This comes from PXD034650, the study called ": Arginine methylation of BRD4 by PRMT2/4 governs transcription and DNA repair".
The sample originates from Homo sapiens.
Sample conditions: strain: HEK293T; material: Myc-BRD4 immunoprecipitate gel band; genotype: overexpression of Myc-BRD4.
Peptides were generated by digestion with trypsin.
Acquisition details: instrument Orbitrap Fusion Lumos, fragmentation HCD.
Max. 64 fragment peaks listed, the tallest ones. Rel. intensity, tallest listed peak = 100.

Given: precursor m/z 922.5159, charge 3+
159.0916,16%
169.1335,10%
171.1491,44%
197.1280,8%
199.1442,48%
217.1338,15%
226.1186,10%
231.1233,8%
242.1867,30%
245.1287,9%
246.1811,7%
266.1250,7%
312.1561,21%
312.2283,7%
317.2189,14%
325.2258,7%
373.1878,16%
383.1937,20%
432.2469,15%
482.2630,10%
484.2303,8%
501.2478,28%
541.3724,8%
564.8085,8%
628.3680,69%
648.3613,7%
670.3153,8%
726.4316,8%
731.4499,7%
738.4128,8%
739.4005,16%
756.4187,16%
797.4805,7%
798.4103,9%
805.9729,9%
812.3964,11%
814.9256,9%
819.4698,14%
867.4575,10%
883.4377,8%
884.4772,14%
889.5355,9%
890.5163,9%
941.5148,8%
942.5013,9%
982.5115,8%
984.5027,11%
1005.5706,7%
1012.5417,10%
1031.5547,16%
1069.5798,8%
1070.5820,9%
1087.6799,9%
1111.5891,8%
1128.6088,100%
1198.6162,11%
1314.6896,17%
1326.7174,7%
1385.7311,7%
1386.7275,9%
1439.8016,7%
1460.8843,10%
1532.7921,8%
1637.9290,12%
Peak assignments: 246.1811 y2 +VK, 317.2189 y3 +A, 432.2469 y4 +D, 628.3680 y6 +PV, 756.4187 y7 +Q, 884.4772 y8 +Q, 1031.5547 y9 +F, 1128.6088 y10 +P, 564.8085 y10++, 1314.6896 y11 +W, 1385.7311 y12 +A, 1532.7921 y13 +F, 199.1442 b2 +VV, 312.2283 b3 +L, 541.3724 b5 +KT, 726.4316 b12++, 1637.9290 b13 +W, 819.4698 b13++, 1005.5706 b16++ +PFQ, 1069.5798 b17++ +Q, 738.4128 y7-H2O, 739.4005 y7-NH3, 867.4575 y8-NH3, 1111.5891 y10-NH3, 1087.6799 b9-H2O, 171.1491 a2, 169.1335 int PV-CO, 197.1280 int PV, 217.1338 int PF-CO, 226.1186 int QP, 242.1867 int LK, 245.1287 int PF, 266.1250 int HQ, 312.1561 int PVD, 373.1878 int PFQ, 383.1937 int PVDA, 482.2630 int PVDAV, 484.2303 int HQFA, 501.2478 int PFQQ, 159.0916 immonium W, 1386.7275 y12 13C
Ranked matches:
- VVLKTLWKHQFAWPFQQPVDAVK | 99%
Elemental formula: C135H201N33O30; Calculated monoisotopic mass: 2764.5217 Da; Precursor error: +1.5 ppm; Intensity explained: 78%; Bonds covered: 14 of 22; Source protein: Bromodomain-containing protein 4 (BRD4, O60885); Residues: 69-91; Neutral mass: 2764.526 Da